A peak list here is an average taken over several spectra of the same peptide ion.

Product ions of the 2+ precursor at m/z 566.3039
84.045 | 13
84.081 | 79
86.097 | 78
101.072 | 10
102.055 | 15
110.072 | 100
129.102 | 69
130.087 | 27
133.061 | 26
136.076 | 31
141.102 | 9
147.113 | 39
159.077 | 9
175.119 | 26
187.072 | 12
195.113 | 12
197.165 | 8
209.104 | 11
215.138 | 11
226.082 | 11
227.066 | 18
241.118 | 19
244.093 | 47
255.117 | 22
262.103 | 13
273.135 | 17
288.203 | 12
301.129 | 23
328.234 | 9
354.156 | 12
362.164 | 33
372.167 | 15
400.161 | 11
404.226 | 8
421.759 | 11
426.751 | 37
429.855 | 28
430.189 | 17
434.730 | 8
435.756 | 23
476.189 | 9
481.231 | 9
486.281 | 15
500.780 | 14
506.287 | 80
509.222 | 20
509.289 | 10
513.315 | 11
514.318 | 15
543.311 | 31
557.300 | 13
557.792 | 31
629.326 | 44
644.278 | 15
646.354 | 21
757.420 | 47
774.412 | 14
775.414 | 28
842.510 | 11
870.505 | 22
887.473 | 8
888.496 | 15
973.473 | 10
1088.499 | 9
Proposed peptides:
  TRELEKLEN: 99%
Modified residues: none
Chemical formula: C47H82N14O18
Calculated monoisotopic mass: 1130.5932 Da
Intensity explained: 34%
Bonds covered: 4 of 8
Protein match: Small ribosomal subunit protein uS2 (rpsB, P0A7V0)
Location: 138-146
Species: Escherichia coli
Order taken from the database: T1-E5
Annotation:
84.081: imm(K-NH3)
86.097: imm(L/I)
244.093: y2-H2O
757.420: b6
629.326: b5
426.751: b7-H2O++
557.792: p-NH3++
133.061: y1
435.756: b7++
870.505: b7
102.055: imm(E)
84.045: imm(E-H2O)
262.103: y2
557.300: p-H2O++
842.510: a7

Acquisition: The biological material was derived from Escherichia coli. Fragmentation type: HCD.